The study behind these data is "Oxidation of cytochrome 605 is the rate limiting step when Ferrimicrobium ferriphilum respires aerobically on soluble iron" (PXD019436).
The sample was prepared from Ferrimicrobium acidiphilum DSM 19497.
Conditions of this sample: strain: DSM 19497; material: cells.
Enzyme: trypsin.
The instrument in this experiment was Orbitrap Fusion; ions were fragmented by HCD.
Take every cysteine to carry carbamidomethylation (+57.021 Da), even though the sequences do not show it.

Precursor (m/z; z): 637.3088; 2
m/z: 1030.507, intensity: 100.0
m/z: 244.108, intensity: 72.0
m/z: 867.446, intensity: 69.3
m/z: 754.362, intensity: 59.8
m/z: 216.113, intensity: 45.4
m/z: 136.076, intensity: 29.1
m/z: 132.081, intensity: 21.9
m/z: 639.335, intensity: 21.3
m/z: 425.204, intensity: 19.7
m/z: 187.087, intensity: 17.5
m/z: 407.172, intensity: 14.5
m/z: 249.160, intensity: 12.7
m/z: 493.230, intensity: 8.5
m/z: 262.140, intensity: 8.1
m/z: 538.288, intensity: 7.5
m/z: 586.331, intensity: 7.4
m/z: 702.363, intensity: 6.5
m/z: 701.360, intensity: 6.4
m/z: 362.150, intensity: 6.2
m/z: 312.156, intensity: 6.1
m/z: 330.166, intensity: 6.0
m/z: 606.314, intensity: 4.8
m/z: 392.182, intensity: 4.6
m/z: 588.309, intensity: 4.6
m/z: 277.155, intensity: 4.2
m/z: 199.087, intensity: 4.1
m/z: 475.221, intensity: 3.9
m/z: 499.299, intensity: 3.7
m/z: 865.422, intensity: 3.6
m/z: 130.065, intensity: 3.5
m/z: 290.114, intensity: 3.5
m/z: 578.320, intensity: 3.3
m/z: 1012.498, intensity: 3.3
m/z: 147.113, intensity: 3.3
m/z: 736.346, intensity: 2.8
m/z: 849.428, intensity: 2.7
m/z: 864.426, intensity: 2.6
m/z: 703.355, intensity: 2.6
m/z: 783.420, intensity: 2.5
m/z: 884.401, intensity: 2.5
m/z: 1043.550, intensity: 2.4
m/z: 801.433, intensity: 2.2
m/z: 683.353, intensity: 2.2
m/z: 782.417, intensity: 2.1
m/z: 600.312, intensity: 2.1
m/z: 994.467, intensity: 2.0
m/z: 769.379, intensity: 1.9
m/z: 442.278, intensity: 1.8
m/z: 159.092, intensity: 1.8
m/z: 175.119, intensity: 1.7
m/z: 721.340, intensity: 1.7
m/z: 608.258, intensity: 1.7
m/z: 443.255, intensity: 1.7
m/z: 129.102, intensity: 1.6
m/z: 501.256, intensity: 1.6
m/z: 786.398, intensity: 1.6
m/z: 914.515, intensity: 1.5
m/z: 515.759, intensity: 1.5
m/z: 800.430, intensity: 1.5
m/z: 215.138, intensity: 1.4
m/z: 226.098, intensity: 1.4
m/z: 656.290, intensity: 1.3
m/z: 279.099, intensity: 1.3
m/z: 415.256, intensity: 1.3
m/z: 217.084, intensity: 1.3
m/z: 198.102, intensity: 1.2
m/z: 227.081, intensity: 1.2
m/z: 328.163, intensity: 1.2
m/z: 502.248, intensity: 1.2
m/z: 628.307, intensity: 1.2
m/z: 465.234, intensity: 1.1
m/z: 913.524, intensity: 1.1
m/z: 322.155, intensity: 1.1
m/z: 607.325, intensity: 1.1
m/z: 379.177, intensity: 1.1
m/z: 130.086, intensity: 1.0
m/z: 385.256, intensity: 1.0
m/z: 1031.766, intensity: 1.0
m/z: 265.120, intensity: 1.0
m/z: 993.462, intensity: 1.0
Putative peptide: GWYIDTLYDK
Match confidence: high, 99%
Monoisotopic mass: 1272.6027 Da; Backbone bonds with an ion: 8 of 9; Protein: NADH-quinone oxidoreductase subunit L (nuoL, A0A0D8FYQ5); Location: 544-553; Neutral mass: 1272.603 Da
Assignments: 147.113 -> y(1), 262.140 -> y(2), 425.204 -> y(3), 538.288 -> y(4), 639.335 -> y(5), 754.362 -> y(6), 867.446 -> y(7), 1030.507 -> y(8), 515.759 -> y(8)++, 244.108 -> b(2), 407.172 -> b(3), 129.102 -> y(1)-H2O, 130.086 -> y(1)-NH3, 736.346 -> y(6)-H2O, 226.098 -> b(2)-H2O, 502.248 -> b(4)-H2O, 994.467 -> b(8)-H2O, 216.113 -> a(2), 379.177 -> a(3), 628.307 -> precursor-H2O++, 215.138 -> TL internal, 217.084 -> DT internal, 249.160 -> YI-CO internal, 277.155 -> YI internal, 279.099 -> YD internal, 312.156 -> IDT-H2O internal, 330.166 -> IDT internal, 392.182 -> YID internal, 493.230 -> YIDT internal, 136.076 -> immonium Y, 159.092 -> immonium W
Another precursor seems to contribute: TYVHVTVLEYDSGGPLR, charge 3, m/z 635.99; its peaks: 175.119 -> y(1), 265.120 -> b(2), 385.256 -> y(3), 442.278 -> y(4), 499.299 -> y(5), 586.331 -> y(6), 600.312 -> b(5), 701.360 -> b(6), 800.430 -> b(7), 864.426 -> y(8), 993.462 -> y(9)